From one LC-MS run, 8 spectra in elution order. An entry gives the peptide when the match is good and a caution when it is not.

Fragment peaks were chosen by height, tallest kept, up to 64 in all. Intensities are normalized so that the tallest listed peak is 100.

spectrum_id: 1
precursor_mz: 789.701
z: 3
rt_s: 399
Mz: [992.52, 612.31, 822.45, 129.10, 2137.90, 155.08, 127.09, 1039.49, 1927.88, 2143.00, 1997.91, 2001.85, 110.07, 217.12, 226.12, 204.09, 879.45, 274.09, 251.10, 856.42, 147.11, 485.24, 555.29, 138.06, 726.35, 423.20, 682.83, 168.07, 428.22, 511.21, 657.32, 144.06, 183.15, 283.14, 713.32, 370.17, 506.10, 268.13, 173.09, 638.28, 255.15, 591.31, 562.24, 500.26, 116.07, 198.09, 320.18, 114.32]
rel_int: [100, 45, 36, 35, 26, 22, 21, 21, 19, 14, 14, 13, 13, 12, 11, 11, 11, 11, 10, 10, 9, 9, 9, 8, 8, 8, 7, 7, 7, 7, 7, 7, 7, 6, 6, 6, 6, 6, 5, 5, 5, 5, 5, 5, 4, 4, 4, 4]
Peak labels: 555.29: y(5), 612.31: y(6), 822.45: y(8), 879.45: y(9), 992.52: y(10), 856.42: y(18)++, 1997.91: y(22), 155.08: b(2), 226.12: b(3), 283.14: b(4), 370.17: b(5), 713.32: b(10), 255.15: y(2)-NH3, 423.20: b(6)-H2O, 638.28: b(9)-H2O, 127.09: a(2)
Possible identities: {"GPAGSAGSAGKDGASGM[Oxidation]P[Oxidation]GPIGP[Oxidation]P[Oxidation]GPR": 0.30, "GPAGSAGSAGKDGASGM[Oxidation]P[Oxidation]GPIGPP[Oxidation]GP[Oxidation]R": 0.10, "something else": 0.60}

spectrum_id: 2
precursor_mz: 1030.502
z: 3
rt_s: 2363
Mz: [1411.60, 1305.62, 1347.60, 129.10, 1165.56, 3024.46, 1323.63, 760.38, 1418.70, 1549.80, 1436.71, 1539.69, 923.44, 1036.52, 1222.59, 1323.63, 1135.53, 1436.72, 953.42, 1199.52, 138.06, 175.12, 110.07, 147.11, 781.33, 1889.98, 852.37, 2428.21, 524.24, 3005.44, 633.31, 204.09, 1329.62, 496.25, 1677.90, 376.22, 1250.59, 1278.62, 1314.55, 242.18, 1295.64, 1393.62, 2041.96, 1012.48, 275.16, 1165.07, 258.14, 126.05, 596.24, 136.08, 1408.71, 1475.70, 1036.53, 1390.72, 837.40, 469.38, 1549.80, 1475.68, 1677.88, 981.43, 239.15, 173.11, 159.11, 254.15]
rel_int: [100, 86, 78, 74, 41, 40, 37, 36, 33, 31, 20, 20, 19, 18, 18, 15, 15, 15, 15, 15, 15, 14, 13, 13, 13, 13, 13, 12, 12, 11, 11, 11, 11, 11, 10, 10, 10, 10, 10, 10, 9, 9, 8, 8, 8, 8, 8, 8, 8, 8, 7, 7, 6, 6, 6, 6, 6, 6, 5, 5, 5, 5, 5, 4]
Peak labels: 147.11: y(1), 376.22: y(3), 781.33: y(7), 852.37: y(8), 953.42: y(9), 1199.52: y(11), 1314.55: y(12), 1411.60: y(13), 1539.69: y(14), 1165.07: y(21)++, 2428.21: y(22), 524.24: b(5), 760.38: b(7), 923.44: b(8), 1036.52: b(9), 1165.56: b(10), 1222.59: b(11), 1323.63: b(12), 1436.71: b(13), 1549.80: b(14), 1677.90: b(15), 1889.98: b(17), 129.10: y(1)-H2O, 1135.53: y(11)-CH4SO, 1347.60: y(13)-CH4SO, 1475.70: y(14)-CH4SO, 254.15: b(3)-H2O, 1305.62: b(12)-H2O, 1418.70: b(13)-H2O, 496.25: a(5), 1295.64: a(12), 242.18: internal-LK, 110.07: H immonium, 136.08: Y immonium
Possible identities: {"ALSDHHVYLEGTLLKPN[Deamidated]M[Oxidation]VTAGQAC[Methylthio]TQK as its M+1 isotope": 0.90}

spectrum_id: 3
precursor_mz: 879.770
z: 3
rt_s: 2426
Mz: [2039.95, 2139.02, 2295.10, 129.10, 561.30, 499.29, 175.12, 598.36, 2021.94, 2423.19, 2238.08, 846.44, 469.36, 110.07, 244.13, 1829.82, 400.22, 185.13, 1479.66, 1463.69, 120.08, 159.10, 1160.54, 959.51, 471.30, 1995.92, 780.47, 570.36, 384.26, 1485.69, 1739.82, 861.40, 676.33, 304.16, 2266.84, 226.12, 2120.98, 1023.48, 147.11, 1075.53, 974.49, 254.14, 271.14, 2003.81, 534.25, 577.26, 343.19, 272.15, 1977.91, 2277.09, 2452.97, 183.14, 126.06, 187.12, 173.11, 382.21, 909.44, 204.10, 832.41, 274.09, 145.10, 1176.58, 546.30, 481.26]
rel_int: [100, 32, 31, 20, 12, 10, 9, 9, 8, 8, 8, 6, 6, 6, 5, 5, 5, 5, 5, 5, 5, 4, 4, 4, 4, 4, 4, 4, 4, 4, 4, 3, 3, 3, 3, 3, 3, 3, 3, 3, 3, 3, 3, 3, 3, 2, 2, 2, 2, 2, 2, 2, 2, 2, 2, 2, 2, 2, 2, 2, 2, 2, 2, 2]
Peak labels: 175.12: y(1), 304.16: y(2), 561.30: y(5), 676.33: y(6), 846.44: y(8), 974.49: y(9), 1075.53: y(10), 1176.58: y(11), 1463.69: y(14), 1829.82: y(18), 2039.95: y(20), 2139.02: y(21), 2238.08: y(22), 2295.10: y(23), 2423.19: y(24), 343.19: b(3), 400.22: b(4), 499.29: b(5), 598.36: b(6), 832.41: b(17)++, 244.13: y(4)-NH3++, 2021.94: y(20)-H2O, 2120.98: y(21)-H2O, 2277.09: y(23)-H2O, 382.21: b(4)-H2O, 570.36: a(6), 384.26: internal-KGVV, 577.26: internal-PLAGTD[Cation:Na]
Possible identities: {"VDKGVVPLAGTDGETTTQGLDGLSER with a sodium ion in place of a proton (+21.982 Da) (unlocalised)": 0.90}

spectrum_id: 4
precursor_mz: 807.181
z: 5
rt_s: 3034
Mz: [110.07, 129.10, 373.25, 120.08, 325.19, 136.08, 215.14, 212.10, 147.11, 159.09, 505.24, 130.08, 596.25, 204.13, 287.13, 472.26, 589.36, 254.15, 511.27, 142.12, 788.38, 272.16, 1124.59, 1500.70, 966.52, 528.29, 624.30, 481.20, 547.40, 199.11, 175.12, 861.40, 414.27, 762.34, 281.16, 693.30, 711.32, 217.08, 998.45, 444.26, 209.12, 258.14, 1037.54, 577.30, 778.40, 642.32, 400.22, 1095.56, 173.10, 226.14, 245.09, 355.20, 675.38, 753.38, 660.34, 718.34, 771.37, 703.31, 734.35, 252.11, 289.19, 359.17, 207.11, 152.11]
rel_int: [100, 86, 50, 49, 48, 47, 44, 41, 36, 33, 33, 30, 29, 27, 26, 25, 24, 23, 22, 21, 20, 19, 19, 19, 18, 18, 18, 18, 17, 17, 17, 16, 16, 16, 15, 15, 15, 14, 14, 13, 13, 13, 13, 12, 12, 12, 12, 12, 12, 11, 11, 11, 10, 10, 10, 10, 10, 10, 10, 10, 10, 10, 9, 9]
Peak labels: 147.11: y(1), 204.13: y(2), 414.27: y(4), 675.38: y(6), 966.52: y(9), 1037.54: y(10), 1124.59: y(11), 998.45: y(28)+++, 215.14: b(2), 272.16: b(3), 400.22: b(4), 254.15: b(3)-H2O, 325.19: internal-NPL, 359.17: internal-FNP, 472.26: internal-FNPL, 110.07: H immonium, 120.08: F immonium
Possible identities: {"LTGQITGLTPGEHGFHVHAFGDNTN[Deamidated]GC[Methylthio]VSAGPHFNPLGK": 0.65, "LTGQITGLTPGEHGFHVHAFGDN[Deamidated]TNGC[Methylthio]VSAGPHFNPLGK": 0.15, "LTGQITGLTPGEHGFHVHAFGDNTNGC[Methylthio]VSAGPHFNPLGK as its M+1 isotope": 0.10}

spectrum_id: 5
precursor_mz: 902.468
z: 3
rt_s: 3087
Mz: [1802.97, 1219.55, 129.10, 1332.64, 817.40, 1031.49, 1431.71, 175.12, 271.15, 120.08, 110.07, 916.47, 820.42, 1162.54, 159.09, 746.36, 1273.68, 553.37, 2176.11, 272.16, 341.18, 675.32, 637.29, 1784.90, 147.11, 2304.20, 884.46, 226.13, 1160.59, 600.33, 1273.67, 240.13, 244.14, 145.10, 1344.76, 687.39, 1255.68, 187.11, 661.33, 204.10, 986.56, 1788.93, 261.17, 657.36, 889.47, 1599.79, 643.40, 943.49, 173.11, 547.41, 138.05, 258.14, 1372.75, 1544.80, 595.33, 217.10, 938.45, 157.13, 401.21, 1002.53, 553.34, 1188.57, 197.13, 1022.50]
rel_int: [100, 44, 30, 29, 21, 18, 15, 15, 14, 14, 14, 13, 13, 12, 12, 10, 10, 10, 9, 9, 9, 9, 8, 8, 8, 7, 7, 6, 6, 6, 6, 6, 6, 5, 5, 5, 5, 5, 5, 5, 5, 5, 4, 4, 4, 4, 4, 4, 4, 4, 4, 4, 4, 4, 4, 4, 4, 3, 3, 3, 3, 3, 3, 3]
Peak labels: 175.12: y(1), 675.32: y(5), 746.36: y(6), 817.40: y(7), 916.47: y(8), 1031.49: y(9), 1162.54: y(10), 1219.55: y(11), 1332.64: y(12), 1431.71: y(13), 1544.80: y(14), 2176.11: y(20), 2304.20: y(21), 1273.67: y(23)++, 272.16: b(3), 401.21: b(4), 600.33: b(6), 657.36: b(7), 820.42: b(8), 1160.59: b(11), 1273.68: b(12), 1372.75: b(13), 1788.93: b(17), 1255.68: b(12)-H2O, 1188.57: b(23)-NH3++, 1344.76: a(13), 341.18: internal-PDK, 110.07: H immonium, 120.08: F immonium
Possible identities: {"SAIEKAGYPDKIVIGMDVAASEFHR as its M+1 isotope": 0.99}

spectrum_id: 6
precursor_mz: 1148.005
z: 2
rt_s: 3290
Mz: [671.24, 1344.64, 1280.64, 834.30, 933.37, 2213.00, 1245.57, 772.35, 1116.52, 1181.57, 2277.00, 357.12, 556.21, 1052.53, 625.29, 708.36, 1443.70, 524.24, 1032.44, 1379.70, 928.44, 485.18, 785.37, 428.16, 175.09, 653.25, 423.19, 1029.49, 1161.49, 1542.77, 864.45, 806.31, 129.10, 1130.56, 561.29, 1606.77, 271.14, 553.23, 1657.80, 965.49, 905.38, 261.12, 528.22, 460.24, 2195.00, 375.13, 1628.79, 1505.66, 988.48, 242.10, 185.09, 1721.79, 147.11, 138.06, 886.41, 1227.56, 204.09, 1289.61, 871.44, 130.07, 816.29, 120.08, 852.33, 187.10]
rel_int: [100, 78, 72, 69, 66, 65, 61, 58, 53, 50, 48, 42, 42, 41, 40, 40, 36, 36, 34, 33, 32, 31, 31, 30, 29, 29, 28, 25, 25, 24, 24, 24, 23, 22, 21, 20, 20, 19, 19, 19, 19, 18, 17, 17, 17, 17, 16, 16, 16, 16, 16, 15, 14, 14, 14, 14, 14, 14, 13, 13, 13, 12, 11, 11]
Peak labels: 147.11: y(1), 423.19: y(3), 524.24: y(4), 625.29: y(5), 772.35: y(6), 928.44: y(8), 1029.49: y(9), 1116.52: y(10), 1245.57: y(11), 1344.64: y(12), 1443.70: y(13), 1606.77: y(14), 1721.79: y(15), 375.13: b(3), 460.24: y(4)-CH4SO, 561.29: y(5)-CH4SO, 708.36: y(6)-CH4SO, 864.45: y(8)-CH4SO, 965.49: y(9)-CH4SO, 1052.53: y(10)-CH4SO, 1181.57: y(11)-CH4SO, 1227.56: y(11)-H2O, 1280.64: y(12)-CH4SO, 1379.70: y(13)-CH4SO, 1542.77: y(14)-CH4SO, 1657.80: y(15)-CH4SO, 357.12: b(3)-H2O, 428.16: b(4)-H2O, 485.18: b(5)-H2O, 556.21: b(6)-H2O, 671.24: b(7)-H2O, 834.30: b(8)-H2O, 933.37: b(9)-H2O, 1032.44: b(10)-H2O, 1161.49: b(11)-H2O, 1505.66: b(15)-H2O, 120.08: F immonium
Possible identities: {"W[Oxidation]GDAGADYVVESTGVFTTM[Oxidation]EK": 0.65, "GW[Oxidation]DAGADYVVESTGVFTTM[Oxidation]EK": 0.05, "something else": 0.30}

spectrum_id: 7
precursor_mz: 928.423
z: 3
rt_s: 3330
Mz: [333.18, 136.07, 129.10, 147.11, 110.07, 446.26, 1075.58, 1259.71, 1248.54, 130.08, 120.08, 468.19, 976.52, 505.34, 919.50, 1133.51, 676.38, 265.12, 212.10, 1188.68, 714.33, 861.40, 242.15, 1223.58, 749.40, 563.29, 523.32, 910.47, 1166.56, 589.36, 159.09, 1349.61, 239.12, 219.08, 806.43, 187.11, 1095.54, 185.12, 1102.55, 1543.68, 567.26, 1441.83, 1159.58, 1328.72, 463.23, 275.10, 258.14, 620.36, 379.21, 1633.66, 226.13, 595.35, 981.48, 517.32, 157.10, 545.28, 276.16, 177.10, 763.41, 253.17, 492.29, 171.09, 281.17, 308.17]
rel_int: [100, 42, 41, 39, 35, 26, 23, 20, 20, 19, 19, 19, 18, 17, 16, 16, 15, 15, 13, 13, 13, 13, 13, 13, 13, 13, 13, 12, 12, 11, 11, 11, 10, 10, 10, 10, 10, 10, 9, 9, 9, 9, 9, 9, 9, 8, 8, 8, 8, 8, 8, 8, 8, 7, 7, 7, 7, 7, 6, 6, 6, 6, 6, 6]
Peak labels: 147.11: y(1), 468.19: y(4), 567.26: y(5), 714.33: y(6), 861.40: y(7), 1133.51: y(10), 1248.54: y(11), 239.12: b(2), 563.29: b(6), 676.38: b(7), 763.41: b(8), 981.48: b(10), 1095.54: b(11), 1166.56: b(12), 1223.58: b(13), 545.28: b(6)-H2O, 1159.58: b(13)-CH4SO, 212.10: internal-GPG, 110.07: H immonium, 120.08: F immonium
Possible identities: {"HTGPGILSM[Oxidation]ANAGPNTN[Deamidated]GSQFFVC[Methylthio]TAK": 0.90}

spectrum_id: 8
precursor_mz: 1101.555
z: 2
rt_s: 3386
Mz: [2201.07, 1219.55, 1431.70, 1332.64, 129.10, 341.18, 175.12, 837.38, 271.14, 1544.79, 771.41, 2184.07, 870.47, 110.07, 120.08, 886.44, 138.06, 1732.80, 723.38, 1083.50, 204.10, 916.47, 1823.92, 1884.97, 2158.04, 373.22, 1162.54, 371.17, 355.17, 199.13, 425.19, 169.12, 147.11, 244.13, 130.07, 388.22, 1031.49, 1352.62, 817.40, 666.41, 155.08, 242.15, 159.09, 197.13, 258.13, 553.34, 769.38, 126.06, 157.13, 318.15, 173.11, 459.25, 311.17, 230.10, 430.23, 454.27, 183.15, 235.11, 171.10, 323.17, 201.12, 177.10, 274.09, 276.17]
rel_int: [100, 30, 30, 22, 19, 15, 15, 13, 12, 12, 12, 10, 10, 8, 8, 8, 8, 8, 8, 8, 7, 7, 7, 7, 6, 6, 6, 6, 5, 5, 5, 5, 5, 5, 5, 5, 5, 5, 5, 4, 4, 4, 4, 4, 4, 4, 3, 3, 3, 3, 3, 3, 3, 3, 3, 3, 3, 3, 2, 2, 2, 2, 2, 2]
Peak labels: 175.12: y(1), 459.25: y(3), 817.40: y(7), 916.47: y(8), 1031.49: y(9), 1162.54: y(10), 1219.55: y(11), 1332.64: y(12), 1431.70: y(13), 1544.79: y(14), 1884.97: y(17), 155.08: b(2), 318.15: b(3), 771.41: b(7), 870.47: b(8), 242.15: internal-VAA, 341.18: internal-PDK, 454.27: internal-PDKI, 553.34: internal-PDKIV, 110.07: H immonium, 120.08: F immonium
Possible identities: {"[Delta:H(2)C(2)]-AGYPDKIVIGMDVAASEFHR": 0.85, "something else": 0.15}

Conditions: Derived from Acipenser baerii. Seminal plasma by double centrifugation, 3 kDa concentration; TCEP reduction, MMTS alkylation, trypsin digestion, HLB desalting; Evosep One with C18 column, Orbitrap Exploris 480 DDA HCD, four MS1 ranges (350-600, 600-800, 800-1400, 350-1400 m/z). Conditions of this sample: material: seminal plasma; treatment: LH-RH injection. Proteins were digested with trypsin. Mass spectrometer: Orbitrap Exploris 480.